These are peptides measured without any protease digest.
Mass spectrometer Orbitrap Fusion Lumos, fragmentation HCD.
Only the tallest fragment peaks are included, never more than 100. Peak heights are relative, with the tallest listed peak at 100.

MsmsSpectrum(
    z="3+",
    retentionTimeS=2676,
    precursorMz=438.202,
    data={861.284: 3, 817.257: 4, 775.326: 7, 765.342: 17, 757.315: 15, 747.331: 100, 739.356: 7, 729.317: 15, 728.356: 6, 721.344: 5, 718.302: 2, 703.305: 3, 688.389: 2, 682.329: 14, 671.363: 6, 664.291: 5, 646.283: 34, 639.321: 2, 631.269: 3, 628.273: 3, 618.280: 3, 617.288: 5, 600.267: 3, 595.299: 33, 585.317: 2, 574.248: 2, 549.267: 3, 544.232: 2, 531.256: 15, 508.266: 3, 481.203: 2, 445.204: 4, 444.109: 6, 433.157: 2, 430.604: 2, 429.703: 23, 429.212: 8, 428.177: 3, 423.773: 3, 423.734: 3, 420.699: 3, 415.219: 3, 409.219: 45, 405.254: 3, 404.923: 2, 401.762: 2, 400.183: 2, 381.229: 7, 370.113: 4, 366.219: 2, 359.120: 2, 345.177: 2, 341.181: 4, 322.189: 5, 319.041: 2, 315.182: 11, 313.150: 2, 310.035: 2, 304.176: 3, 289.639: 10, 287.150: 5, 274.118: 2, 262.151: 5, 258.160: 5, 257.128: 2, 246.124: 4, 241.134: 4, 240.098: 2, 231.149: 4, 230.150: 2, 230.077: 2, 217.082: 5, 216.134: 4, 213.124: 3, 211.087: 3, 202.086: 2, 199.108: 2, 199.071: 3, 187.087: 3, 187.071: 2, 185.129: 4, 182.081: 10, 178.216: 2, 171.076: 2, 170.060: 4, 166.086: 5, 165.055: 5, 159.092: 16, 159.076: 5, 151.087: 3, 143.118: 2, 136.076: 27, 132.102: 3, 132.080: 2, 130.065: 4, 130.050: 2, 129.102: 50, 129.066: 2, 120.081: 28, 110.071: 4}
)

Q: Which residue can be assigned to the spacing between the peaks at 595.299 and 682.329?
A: For a gap of 87.030, the match is serine (S), with residue mass 87.032.

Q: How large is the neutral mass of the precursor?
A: First m/z − 1.00728, then × 3: 1311.584 Da.

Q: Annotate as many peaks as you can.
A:
120.08: Imm-F
159.09: Imm-W
166.09: b3++
199.11: b2-NH3
216.13: b2
262.15: y2
289.64: y4-NH3++
313.15: b3-H2O
359.12: int. DNE
409.22: y3
428.18: b4-NH3
445.20: b4
574.25: b5
595.30: y4
631.27: b6
682.33: y5
718.30: b7
721.34: y6-H2O
739.36: y6

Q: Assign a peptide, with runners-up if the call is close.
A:
1. SKDNEGSWFRS | 98%

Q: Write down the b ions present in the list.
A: b2, b3, b4, b5, b6 and b7.

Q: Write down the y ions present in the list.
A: y2, y3, y4, y5 and y6.